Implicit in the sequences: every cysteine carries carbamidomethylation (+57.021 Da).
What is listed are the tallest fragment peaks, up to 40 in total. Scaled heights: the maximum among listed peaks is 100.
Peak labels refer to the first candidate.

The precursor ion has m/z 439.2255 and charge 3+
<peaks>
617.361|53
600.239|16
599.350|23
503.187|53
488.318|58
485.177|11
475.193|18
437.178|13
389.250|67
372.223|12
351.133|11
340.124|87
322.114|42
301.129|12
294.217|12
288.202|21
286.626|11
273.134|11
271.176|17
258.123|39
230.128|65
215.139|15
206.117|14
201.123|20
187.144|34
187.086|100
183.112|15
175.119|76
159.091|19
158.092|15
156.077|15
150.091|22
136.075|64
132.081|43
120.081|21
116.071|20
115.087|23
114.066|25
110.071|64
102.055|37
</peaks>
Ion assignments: 102.055 (imm(E)), 110.071 (imm(H)), 136.075 (imm(Y)), 158.092 (y1-NH3), 175.119 (y1), 183.112 (internal VT-H2O), 187.144 (internal TL-CO), 201.123 (internal VT), 215.139 (internal TL), 271.176 (y2-NH3), 273.134 (internal HY-CO), 288.202 (y2), 301.129 (internal HY), 322.114 (b3-H2O), 340.124 (b3), 372.223 (y3-NH3), 389.250 (y3), 475.193 (a4), 485.177 (b4-H2O), 488.318 (y4), 503.187 (b4), 599.350 (y5-H2O), 600.239 (b5), 617.361 (y5)
Ranking: {"SDHYPVEVTLR": "near certain, 99%"}
Mods: none; Calculated monoisotopic mass: 1314.6568 Da; Bonds covered: 8 of 10; Observed mass: 1314.655 Da; Order not fixed by the main ion series: S1-H3

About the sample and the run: Sample organism: Rattus norvegicus. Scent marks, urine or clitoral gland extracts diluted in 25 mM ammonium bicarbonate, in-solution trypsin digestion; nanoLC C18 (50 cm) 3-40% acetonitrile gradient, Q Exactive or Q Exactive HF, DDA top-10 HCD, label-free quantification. Sample details: method: nanoLC-MS/MS, data-dependent acquisition, label-free. Enzyme used for proteolysis: trypsin.